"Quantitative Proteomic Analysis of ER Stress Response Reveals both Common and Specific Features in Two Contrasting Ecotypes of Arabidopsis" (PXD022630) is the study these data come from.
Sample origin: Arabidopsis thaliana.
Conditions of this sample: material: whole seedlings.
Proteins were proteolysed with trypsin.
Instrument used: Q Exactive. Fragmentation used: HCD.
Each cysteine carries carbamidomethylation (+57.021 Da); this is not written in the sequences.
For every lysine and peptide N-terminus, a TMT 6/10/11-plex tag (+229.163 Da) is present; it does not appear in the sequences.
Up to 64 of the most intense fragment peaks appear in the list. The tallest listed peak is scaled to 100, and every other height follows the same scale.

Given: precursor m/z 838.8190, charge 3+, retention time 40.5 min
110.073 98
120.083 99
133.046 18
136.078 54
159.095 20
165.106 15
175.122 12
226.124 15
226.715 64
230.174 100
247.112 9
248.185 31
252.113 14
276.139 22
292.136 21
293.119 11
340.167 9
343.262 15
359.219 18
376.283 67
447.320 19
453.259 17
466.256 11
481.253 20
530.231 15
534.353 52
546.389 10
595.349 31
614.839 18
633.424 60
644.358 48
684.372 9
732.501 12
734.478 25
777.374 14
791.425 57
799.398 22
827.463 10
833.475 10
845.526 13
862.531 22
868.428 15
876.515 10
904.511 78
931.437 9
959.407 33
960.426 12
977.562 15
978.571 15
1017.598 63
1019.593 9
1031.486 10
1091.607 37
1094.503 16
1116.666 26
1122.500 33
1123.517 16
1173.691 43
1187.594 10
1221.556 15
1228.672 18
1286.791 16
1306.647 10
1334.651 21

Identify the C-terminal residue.
K = lysine.

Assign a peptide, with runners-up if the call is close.
ELGDFLLVGIHNDQTVSAK
Match confidence: 0.99

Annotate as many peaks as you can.
  376.283 y(1) +K
  447.320 y(2) +A
  534.353 y(3) +S
  633.424 y(4) +V
  734.478 y(5) +T
  862.531 y(6) +Q
  977.562 y(7) +D
  1091.607 y(8) +N
  1228.672 y(9) +H
  614.839 y(9)(2+)
  359.219 b(1) +E
  644.358 b(4) +LGD
  791.425 b(5) +F
  904.511 b(6) +L
  1017.598 b(7) +L
  1116.666 b(8) +V
  1173.691 b(9) +G
  876.515 a(6)
  252.113 int. HN
  110.073 imm H
  120.083 imm F
  230.174 cleaved tag
  978.571 y(7)+i

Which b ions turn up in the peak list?
b1, b4, b5, b6, b7, b8 and b9.

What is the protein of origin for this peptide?
Ethanolamine-phosphate cytidylyltransferase (PECT1, Q9ZVI9), residues 279 to 297.

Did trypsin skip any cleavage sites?
Zero.

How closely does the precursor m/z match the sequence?
m/z calculated: 838.8038. Resulting error: +18.1 ppm.